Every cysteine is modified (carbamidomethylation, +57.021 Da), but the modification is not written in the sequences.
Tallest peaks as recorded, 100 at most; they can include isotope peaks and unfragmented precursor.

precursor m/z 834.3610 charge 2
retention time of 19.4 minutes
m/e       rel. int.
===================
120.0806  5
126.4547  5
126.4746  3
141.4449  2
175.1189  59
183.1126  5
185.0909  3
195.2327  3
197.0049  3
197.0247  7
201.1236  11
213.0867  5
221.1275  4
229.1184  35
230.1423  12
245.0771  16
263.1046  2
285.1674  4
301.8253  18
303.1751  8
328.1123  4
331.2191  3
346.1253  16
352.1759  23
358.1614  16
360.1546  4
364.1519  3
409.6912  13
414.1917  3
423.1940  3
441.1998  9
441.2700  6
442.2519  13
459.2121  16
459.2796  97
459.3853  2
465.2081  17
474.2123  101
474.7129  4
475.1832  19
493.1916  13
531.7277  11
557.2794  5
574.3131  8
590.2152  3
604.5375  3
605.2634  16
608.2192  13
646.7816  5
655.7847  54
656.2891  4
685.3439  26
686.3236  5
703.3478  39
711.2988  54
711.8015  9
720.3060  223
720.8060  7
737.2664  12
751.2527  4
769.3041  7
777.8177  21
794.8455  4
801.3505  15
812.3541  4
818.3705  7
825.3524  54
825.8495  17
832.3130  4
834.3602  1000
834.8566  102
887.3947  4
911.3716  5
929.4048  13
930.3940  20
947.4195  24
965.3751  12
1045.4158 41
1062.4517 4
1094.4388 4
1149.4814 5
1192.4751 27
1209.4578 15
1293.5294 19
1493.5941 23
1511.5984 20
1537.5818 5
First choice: IDETFDEDEDQRR, probability 99%
Mods: none; Formula: C67H102N20O30; Monoisotopic mass: 1666.7071 Da; Error: +0.2 ppm; Explained intensity: 89%; Bond coverage: 11 of 12; Source protein: CUE domain-containing protein (SMACR_06723, A0A8S8ZTC6); Organism: Sordaria macrospora; Precursor neutral mass: 1666.707 Da; Order taken from the database: E9-D10
Ions assigned:
  120.0806 imm. F
  175.1189 y1
  201.1236 a2
  229.1184 b2
  245.0771 int DE
  263.1046 int FD
  285.1674 int QR
  328.1123 int DET-H2O
  331.2191 y2
  346.1253 int DET
  358.1614 b3
  364.1519 int TFD
  409.6912 y6^2
  441.1998 b4-H2O
  441.2700 y3-H2O
  442.2519 y3-NH3
  459.2121 b4
  459.2796 y3
  465.2081 y7-H2O^2
  474.2123 y7^2
  474.7129 y7^2 iso1
  493.1916 int DETF
  531.7277 y8^2
  557.2794 y4-NH3
  605.2634 y9^2
  646.7816 y10-H2O^2
  655.7847 y10^2
  656.2891 y10^2 iso1
  685.3439 y5-H2O
  686.3236 y5-NH3
  703.3478 y5
  711.2988 y11-H2O^2
  711.8015 y11-H2O^2 iso1
  720.3060 y11^2
  720.8060 y11^2 iso1
  769.3041 y12-NH3^2
  777.8177 y12^2
  801.3505 y6-NH3
  818.3705 y6
  825.3524 precursor-H2O^2
  825.8495 precursor-H2O^2 iso1
  834.3602 precursor^2
  834.8566 precursor^2 iso1
  929.4048 y7-H2O
  930.3940 y7-NH3
  947.4195 y7
  965.3751 b8
  1045.4158 y8-NH3
  1062.4517 y8
  1293.5294 y10-NH3
  1493.5941 b12

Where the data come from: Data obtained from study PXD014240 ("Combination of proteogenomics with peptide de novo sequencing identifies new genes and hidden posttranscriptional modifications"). The sample was obtained from Sordaria macrospora. Sample details: strain: R19027 (wild type); genotype: wild type; genome: PRJNA391581; material: mycelium; time: 7 days; medium: BMM liquid medium; method: trypsin digestion, pH 8. The enzyme used for digestion was trypsin.